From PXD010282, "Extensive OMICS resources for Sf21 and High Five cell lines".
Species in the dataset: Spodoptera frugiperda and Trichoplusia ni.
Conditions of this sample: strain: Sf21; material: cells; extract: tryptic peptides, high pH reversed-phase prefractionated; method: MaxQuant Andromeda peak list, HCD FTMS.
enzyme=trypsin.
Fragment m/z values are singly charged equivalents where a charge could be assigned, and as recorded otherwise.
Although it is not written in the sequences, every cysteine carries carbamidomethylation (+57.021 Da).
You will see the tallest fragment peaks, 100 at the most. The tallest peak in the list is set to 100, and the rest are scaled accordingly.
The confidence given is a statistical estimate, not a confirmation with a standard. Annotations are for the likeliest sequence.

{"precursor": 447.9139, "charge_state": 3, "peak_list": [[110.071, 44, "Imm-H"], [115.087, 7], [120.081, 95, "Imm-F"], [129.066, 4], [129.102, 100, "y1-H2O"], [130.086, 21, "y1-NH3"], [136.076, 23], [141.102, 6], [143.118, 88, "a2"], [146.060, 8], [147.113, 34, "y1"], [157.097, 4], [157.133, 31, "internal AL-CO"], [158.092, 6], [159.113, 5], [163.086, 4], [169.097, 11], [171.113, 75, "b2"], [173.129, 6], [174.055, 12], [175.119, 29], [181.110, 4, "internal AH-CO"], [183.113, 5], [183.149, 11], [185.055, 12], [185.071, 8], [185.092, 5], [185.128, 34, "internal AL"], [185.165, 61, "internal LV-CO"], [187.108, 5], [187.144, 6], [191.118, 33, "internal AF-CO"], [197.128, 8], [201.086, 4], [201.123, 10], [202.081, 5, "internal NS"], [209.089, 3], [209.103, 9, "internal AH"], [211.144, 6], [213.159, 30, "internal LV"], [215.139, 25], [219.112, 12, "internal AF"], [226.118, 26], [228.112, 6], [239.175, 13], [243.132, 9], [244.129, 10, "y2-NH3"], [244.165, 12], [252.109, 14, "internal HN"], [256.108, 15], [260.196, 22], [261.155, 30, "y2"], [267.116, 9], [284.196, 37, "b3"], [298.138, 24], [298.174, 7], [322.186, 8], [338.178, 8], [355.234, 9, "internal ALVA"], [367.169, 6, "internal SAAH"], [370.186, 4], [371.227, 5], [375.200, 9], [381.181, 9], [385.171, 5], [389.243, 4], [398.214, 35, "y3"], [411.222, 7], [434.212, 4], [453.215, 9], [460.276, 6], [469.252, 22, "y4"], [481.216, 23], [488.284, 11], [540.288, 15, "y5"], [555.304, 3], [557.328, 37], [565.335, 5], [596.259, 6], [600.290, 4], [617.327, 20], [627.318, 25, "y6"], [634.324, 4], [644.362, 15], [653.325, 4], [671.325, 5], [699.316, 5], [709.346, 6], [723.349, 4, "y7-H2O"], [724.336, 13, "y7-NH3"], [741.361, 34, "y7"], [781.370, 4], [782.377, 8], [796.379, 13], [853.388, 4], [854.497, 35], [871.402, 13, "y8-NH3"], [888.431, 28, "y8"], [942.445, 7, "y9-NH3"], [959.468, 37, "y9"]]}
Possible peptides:
1) VALVAFNSAAHNK	secure, 99%
Calculated mass: 1340.7201 Da | Intensity explained: 60% | Bond coverage: 11 of 12 | Observed mass: 1340.720 Da | Stretches of unproven order: V1-A2